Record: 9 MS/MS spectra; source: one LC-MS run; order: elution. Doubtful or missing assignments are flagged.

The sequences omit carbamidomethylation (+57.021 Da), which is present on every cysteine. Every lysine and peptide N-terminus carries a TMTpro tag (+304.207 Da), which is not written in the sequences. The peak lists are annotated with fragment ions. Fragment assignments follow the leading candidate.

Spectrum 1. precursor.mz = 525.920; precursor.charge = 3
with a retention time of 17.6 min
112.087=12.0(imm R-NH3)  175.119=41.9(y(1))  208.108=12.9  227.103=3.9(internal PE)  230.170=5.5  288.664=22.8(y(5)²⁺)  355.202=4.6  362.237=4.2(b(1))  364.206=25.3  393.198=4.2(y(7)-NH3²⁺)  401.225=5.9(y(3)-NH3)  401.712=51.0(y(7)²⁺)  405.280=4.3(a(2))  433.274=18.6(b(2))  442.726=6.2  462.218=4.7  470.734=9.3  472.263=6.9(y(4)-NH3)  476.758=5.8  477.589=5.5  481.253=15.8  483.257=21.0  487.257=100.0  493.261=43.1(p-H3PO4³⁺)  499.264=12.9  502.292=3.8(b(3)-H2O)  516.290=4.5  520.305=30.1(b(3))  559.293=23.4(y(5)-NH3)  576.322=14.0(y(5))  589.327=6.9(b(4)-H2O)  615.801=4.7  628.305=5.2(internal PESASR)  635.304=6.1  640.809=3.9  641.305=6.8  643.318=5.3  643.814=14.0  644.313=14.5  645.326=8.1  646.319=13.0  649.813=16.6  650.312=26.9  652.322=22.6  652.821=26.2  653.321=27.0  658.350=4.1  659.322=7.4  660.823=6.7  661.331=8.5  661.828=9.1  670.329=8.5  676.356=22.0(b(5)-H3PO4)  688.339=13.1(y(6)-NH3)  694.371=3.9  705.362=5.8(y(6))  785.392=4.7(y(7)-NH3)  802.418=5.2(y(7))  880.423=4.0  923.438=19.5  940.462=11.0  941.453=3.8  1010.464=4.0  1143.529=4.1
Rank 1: GASSS[+79.9663]PESASRR [favoured, 80%]; alternatively GASS[+79.9663]SPESASRR [outside chance, 15%]

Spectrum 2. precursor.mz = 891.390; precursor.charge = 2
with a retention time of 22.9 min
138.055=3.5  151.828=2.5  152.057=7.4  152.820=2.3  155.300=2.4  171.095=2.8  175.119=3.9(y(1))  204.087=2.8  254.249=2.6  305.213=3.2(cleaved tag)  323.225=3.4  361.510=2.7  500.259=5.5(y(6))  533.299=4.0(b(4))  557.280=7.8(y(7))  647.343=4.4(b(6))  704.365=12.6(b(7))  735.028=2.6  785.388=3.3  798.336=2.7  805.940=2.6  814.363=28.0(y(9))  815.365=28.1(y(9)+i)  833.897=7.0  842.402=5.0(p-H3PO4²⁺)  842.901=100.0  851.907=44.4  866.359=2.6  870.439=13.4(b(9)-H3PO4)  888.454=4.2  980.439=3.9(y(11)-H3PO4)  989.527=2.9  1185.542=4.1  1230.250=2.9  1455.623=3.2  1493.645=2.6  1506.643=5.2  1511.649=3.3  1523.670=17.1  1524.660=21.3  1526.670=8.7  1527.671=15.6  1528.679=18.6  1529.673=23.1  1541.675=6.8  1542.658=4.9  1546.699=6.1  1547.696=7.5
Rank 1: GGGGGGGPS[+79.9663]PCGPGGGGR [probable, 90%]

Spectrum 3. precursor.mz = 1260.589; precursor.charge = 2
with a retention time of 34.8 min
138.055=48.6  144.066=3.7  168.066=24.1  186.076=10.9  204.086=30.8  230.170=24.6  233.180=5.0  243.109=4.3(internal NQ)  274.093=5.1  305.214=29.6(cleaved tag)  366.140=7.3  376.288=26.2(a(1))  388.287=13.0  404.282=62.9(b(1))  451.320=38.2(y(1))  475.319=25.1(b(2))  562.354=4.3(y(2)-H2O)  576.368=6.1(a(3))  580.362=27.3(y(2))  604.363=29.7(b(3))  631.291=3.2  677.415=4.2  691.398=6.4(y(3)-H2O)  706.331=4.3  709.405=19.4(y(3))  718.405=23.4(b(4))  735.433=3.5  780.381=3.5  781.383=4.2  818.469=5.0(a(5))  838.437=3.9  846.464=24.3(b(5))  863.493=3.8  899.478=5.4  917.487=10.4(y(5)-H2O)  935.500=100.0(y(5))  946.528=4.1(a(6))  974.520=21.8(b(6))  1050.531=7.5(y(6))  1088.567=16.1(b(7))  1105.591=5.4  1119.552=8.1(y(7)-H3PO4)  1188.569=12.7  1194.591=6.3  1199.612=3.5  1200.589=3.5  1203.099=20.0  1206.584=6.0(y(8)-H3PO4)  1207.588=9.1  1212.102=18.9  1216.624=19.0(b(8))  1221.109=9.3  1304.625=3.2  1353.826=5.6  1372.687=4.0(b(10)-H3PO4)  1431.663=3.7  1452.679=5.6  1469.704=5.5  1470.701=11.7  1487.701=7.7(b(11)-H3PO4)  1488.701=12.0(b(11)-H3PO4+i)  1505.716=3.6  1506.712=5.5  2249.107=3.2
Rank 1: VAENQQNQSS[+79.9663]DPEEEK [probable, 90%]; alternatively VAENQQNQS[+79.9663]SDPEEEK [outside chance, 5%]

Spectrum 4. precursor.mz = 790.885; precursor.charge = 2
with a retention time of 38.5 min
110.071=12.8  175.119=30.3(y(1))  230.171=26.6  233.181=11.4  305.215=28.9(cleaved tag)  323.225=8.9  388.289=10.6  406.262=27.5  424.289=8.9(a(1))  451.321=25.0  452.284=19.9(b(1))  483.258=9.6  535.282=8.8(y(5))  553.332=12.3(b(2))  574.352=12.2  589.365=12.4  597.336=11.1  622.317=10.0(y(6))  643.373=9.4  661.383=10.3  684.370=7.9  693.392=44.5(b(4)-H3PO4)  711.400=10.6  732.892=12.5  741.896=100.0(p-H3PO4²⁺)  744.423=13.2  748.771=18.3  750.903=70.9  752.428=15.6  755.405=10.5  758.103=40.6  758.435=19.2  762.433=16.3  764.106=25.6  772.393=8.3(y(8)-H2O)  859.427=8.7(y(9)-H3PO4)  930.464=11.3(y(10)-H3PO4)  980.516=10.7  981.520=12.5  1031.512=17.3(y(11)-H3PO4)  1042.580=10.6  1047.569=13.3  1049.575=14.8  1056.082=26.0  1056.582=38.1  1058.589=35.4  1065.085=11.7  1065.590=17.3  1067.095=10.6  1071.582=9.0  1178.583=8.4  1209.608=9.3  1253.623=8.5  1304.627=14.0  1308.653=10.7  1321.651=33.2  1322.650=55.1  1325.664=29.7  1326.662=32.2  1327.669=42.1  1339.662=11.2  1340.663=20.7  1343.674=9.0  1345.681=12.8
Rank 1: FTAS[+79.9663]PASSTTAR [favoured, 75%]; alternatively FTASPAS[+79.9663]STTAR [outside chance, 20%]

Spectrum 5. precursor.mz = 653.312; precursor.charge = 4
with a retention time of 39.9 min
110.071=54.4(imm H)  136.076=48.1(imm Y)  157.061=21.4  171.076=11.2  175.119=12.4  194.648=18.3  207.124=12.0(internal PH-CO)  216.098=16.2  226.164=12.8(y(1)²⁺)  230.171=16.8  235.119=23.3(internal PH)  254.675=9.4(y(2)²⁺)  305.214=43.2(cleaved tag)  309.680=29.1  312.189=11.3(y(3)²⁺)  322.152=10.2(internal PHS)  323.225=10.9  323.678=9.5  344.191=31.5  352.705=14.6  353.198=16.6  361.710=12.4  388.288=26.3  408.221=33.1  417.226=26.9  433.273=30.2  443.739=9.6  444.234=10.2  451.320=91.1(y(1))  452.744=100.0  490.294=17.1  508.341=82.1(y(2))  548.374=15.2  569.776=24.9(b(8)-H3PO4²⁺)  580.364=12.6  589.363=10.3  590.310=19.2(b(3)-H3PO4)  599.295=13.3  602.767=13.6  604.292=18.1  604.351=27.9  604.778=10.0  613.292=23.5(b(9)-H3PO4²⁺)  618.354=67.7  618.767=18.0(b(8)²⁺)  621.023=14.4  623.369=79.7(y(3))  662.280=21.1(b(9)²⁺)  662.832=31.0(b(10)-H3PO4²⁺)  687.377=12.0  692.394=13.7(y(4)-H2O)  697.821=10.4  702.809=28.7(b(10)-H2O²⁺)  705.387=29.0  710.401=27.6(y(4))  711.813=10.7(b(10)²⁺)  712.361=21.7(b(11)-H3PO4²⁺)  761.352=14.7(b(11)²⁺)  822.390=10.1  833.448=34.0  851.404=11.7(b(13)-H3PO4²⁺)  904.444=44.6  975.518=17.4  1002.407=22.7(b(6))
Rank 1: ST[+79.9663]DGQEPHSVVYDTSN[+0.9840]GK [probable, 85%]; alternatively anything else [outside chance, 15%]

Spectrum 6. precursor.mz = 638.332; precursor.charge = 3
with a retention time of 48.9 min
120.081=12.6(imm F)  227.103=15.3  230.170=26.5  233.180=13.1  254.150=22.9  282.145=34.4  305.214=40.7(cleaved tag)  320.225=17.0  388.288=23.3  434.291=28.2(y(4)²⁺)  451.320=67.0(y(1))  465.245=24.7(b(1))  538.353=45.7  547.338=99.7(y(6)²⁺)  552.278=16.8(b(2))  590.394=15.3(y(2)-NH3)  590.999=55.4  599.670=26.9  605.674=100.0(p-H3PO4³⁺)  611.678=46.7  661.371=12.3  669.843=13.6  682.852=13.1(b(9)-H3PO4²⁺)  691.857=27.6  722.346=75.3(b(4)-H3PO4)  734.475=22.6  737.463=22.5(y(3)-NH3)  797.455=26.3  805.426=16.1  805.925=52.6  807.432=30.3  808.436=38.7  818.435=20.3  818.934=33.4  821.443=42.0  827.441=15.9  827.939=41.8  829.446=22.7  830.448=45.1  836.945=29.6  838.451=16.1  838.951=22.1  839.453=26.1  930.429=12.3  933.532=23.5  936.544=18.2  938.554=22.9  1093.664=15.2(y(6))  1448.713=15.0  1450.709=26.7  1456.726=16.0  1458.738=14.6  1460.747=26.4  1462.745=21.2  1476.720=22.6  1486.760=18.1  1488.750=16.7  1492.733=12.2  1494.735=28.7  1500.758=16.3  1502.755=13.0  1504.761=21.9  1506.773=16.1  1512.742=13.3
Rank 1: CSTS[+79.9663]PEIFRK [probable, 95%]

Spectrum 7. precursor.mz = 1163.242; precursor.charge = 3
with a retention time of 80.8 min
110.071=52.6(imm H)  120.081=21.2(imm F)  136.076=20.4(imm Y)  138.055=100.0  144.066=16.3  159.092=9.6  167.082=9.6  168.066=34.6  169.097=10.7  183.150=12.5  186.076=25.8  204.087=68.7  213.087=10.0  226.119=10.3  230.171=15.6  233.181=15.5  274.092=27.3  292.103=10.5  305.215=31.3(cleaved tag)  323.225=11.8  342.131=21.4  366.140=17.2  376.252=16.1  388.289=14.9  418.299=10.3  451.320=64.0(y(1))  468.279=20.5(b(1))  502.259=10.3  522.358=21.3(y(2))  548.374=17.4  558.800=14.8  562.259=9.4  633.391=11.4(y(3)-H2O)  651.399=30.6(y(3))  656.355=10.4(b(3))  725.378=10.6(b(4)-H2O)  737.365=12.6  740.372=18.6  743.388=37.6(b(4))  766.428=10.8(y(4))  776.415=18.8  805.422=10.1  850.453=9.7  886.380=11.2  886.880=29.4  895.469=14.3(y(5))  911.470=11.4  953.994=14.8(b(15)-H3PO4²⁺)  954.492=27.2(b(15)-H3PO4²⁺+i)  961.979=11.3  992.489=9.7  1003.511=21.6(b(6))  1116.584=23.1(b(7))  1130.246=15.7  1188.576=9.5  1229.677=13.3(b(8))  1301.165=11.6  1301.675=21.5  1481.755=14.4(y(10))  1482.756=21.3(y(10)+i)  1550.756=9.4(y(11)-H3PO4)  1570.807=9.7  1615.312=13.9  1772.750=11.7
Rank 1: YSTSPYLLEAASHLS[+79.9663]PENFVEDEAK selected as M+2 [probable, 95%]

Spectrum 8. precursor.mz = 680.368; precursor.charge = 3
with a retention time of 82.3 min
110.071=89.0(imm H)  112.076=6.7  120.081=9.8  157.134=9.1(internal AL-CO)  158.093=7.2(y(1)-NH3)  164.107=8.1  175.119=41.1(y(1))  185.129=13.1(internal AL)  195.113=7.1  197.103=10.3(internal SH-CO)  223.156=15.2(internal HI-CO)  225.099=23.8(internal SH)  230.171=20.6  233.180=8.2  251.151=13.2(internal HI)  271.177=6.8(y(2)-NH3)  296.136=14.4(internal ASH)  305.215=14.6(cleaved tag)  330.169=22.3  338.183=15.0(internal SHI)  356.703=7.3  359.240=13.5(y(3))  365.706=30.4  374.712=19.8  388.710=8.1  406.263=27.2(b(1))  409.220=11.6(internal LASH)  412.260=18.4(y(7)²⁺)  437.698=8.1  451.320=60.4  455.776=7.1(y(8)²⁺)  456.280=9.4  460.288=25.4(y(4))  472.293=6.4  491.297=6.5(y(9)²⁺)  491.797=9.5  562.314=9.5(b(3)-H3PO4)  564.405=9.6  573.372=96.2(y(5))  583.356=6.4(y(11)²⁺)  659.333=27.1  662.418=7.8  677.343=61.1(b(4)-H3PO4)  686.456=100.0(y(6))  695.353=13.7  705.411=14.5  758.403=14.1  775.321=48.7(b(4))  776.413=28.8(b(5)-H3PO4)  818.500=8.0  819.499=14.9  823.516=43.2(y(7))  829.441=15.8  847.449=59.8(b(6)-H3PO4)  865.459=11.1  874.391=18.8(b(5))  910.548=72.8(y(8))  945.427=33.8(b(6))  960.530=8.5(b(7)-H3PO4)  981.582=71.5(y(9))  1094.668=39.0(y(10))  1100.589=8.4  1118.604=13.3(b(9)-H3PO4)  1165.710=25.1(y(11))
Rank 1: TS[+79.9663]SDVALASHILTALR [uncertain, 55%]; alternatively TSS[+79.9663]DVALASHILTALR [uncertain, 40%]

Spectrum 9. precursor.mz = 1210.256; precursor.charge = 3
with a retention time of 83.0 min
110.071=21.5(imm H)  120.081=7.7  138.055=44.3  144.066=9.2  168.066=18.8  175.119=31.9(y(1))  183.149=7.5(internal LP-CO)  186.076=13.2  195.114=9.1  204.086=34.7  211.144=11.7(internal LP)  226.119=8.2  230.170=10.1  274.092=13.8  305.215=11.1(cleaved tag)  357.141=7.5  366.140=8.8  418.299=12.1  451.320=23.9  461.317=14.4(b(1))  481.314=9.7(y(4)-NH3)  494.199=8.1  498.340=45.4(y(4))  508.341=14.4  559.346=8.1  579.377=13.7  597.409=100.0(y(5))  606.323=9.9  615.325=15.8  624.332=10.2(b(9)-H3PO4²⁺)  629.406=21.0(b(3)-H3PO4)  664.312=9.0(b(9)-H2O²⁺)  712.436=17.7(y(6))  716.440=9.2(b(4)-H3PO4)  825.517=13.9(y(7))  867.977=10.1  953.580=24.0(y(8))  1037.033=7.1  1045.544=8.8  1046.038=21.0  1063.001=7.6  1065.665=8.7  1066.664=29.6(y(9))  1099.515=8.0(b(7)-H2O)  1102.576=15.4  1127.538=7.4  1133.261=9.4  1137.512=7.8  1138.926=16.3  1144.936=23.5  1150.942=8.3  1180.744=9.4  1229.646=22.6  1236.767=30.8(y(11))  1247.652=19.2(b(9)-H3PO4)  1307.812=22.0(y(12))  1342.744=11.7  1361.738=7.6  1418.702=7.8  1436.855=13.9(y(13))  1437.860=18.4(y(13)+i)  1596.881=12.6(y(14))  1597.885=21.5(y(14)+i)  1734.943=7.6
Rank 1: RVS[+79.9663]SSSELDLPS[+79.9663]GDHCEAGLLQLDVPLLR selected as M+1 [outside chance, 15%]; alternatively RVS[+79.9663]SS[+79.9663]SELDLPSGDHCEAGLLQLDVPLLR selected as M+1 [outside chance, 15%]; alternatively RVS[+79.9663]SSS[+79.9663]ELDLPSGDHCEAGLLQLDVPLLR selected as M+1 [outside chance, 15%]; alternatively RVSS[+79.9663]SSELDLPS[+79.9663]GDHCEAGLLQLDVPLLR selected as M+1 [outside chance, 10%]; alternatively anything else [uncertain, 45%]

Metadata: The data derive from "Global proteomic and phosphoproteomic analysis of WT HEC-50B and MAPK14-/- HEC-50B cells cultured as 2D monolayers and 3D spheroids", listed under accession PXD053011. The sample comes from Homo sapiens. The study asks how 3D spheroid culture, which mimics malignant peritoneal effusion, changes the proteome and phosphoproteome of high grade endometrial carcinoma cells, and whether the kinase MAPK14 (p38a) is needed for these changes. Wild type and MAPK14 knockout HEC-50B cells were grown as 2D monolayers or 3D spheroids for 12 days in biological triplicate, then TMTpro 16plex labelled and pooled. These runs are the phosphopeptide-enriched fractions of the pooled plex. Recorded for this sample: strain: HEC-50B; material: cells; time: 12 days culture; extract: phosphopeptides (Fe-NTA enrichment); mixed conditions: wild type and MAPK14 knockout, 2D monolayer and 3D spheroid; fraction: 4. Protein digestion was performed with trypsin. The measurements used Orbitrap Exploris 480 as the mass spectrometer and HCD for fragmentation.